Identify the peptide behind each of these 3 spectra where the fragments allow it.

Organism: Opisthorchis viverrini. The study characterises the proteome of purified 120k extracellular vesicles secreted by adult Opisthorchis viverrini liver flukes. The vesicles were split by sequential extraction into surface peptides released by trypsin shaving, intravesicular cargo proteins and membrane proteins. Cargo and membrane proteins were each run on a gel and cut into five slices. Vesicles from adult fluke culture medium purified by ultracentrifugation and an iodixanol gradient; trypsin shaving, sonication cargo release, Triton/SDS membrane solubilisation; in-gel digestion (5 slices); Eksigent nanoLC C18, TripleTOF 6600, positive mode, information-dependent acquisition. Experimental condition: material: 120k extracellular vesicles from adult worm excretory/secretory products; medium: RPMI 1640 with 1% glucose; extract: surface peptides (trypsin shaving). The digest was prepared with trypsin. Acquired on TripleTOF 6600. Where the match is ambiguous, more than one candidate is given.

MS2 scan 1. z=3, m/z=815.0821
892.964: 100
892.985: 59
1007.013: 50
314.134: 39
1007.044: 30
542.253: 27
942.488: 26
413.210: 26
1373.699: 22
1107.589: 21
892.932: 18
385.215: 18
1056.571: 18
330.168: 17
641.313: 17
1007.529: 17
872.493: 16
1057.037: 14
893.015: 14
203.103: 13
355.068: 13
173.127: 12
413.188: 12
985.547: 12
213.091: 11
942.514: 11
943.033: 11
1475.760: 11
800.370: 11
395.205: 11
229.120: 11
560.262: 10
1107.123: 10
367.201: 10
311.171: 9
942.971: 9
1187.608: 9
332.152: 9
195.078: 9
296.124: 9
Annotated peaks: 872.493: y8; 1373.699: y12; 892.964: y16^2+; 942.514: y17^2+; 1007.013: y18^2+; 1056.571: y19^2+; 560.262: b5; 213.091: b2-18; 314.134: b3-18; 413.210: b4-18; 542.253: b5-18; 641.313: b6-18; 203.103: a2; 229.120: internal VE; 311.171: internal VPN; 330.168: internal TVE
Call: ETTVEVPNVTWSDIGGLENVKR (0.90)
Mass error: -6.0 ppm

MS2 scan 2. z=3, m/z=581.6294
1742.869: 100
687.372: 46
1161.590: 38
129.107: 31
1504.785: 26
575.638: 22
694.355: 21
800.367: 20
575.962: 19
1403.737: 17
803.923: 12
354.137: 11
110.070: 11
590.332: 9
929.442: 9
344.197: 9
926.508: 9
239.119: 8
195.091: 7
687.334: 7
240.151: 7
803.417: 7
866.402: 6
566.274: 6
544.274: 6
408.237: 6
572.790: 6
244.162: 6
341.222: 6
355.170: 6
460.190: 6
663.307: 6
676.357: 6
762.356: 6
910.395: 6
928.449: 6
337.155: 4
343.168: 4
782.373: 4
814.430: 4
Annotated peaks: 590.332: y6; 687.372: y7; 344.197: y7^2+; 408.237: y8^2+; 1403.737: y13; 1504.785: y14; 803.417: y15^2+; 239.119: b2; 343.168: b6^2+; 800.367: b7; 926.508: y9-17; 566.274: b5-18; 910.395: b8-18; 575.638: precursor-18^3+; 575.962: precursor-17^3+; 110.070: Imm-H; 803.923: y15^2+ isotope
Call: HTTPFTDQKPGTSGLR (0.99)
Mass error: -4.8 ppm

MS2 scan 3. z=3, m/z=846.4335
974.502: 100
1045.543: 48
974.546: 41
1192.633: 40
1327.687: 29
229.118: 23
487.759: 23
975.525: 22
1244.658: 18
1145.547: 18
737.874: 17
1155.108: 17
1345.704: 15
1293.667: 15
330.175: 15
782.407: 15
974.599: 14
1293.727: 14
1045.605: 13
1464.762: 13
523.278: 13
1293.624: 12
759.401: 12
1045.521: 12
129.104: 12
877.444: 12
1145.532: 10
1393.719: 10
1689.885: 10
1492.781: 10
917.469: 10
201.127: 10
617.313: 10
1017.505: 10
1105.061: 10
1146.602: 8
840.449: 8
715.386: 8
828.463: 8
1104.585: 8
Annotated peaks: 974.502: y9; 487.759: y9^2+; 1045.543: y10; 523.278: y10^2+; 1192.633: y11; 1293.667: y12; 1104.585: y21^2+; 1155.108: y22^2+; 229.118: b2; 1145.547: b11; 1244.658: b12; 1345.704: b13; 1492.781: b14; 782.407: b15^2+; 129.104: y1-18; 1017.505: y19-18^2+; 1146.602: y22-17^2+; 1327.687: b13-18; 737.874: b14-18^2+; 201.127: a2; 1464.762: a14; 840.449: precursor-18^3+
Call: VETGVMKPGM[Oxidation]VVTFAPSNISTEVK (0.60) / VETGVM[Oxidation]KPGMVVTFAPSNISTEVK (0.25)